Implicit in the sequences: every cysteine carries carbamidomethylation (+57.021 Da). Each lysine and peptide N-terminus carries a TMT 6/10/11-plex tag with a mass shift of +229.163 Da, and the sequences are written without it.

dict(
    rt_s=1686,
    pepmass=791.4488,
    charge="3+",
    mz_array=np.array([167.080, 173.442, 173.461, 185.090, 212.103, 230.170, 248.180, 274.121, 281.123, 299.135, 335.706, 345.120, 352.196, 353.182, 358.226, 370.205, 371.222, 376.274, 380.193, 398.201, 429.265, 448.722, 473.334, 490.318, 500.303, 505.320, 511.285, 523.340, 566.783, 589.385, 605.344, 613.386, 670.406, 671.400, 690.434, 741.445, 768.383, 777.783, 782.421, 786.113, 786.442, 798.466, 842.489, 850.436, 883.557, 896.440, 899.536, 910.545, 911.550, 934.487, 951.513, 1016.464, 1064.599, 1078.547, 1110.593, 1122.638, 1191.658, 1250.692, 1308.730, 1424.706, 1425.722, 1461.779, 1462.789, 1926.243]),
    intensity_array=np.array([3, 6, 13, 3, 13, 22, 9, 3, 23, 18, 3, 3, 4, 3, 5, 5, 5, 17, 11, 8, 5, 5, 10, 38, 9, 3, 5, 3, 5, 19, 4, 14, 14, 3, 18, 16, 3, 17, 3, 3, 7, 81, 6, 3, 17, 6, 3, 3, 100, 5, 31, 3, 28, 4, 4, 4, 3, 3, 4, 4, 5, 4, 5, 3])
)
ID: QAALGAGIPNSVICTTVNK (99%)
PTMs: only the fixed ones; Formula: C97[13C]8H180N26[15N]2O31S; Calculated monoisotopic mass: 2371.3299 Da; Precursor mass error: -2.2 ppm; Explained intensity: 75%; Cleavages seen: 15 of 18; Observed mass: 2371.325 Da; Residues whose order the peaks leave open: P9-N10, S11-V12, C14-T15
Explained peaks:
212.103 PN internal
230.170 whole tag
274.121 IC internal
281.123 PNS-H2O internal
299.135 PNS internal
358.226 b1
376.274 y1
398.201 PNSV internal
429.265 b2
490.318 y2
500.303 b3
511.285 PNSVI internal
589.385 y3
613.386 b4
670.406 b5
690.434 y4
741.445 b6
798.466 b7
883.557 a8
911.550 b8
934.487 y6-NH3
951.513 y6
1064.599 y7
1122.638 b10
1191.658 b11-H2O
1250.692 y9
1461.779 y11
1462.789 y11+i

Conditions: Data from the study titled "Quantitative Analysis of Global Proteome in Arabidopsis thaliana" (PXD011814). The material is from Arabidopsis thaliana. Sample details: material: seedling. enzyme=trypsin. Instrument: Q Exactive, HCD.